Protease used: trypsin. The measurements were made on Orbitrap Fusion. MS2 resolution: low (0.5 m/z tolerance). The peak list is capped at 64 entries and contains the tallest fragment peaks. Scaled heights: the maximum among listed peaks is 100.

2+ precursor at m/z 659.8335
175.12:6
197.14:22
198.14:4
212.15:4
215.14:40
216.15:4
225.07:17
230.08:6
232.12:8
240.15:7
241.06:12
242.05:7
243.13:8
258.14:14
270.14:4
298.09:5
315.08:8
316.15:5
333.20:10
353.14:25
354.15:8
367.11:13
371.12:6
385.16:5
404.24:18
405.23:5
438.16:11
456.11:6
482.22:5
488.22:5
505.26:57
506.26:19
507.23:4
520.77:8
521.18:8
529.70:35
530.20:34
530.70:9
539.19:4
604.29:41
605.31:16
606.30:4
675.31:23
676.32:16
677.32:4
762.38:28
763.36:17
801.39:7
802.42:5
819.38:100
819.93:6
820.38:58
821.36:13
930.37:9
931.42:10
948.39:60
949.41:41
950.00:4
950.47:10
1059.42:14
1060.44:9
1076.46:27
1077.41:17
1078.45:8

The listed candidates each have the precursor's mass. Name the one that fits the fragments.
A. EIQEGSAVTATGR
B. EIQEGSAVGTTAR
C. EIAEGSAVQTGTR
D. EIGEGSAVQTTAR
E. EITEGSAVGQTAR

Answer: A (EIQEGSAVTATGR). b and y ions matched: 14 for A, 11 for B, 7 for C, 5 for D and 7 for E.

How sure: confident
Assignments: 175.12 is y1, 232.12 is y2, 333.20 is y3, 404.24 is y4, 505.26 is y5, 604.29 is y6, 675.31 is y7, 762.38 is y8, 819.38 is y9, 948.39 is y10, 1076.46 is y11, 243.13 is b2, 371.12 is b3, 315.08 is y3-H2O, 488.22 is y5-NH3, 801.39 is y9-H2O, 930.37 is y10-H2O, 931.42 is y10-NH3, 1059.42 is y11-NH3, 529.70 is y11-H2O++, 225.07 is b2-H2O, 353.14 is b3-H2O, 482.22 is b4-H2O, 539.19 is b5-H2O, 215.14 is a2, 405.23 is y4 iso1, 506.26 is y5 iso1, 605.31 is y6 iso1, 763.36 is y8 iso1, 949.41 is y10 iso1, 1060.44 is y11-NH3 iso1, 1077.41 is y11 iso1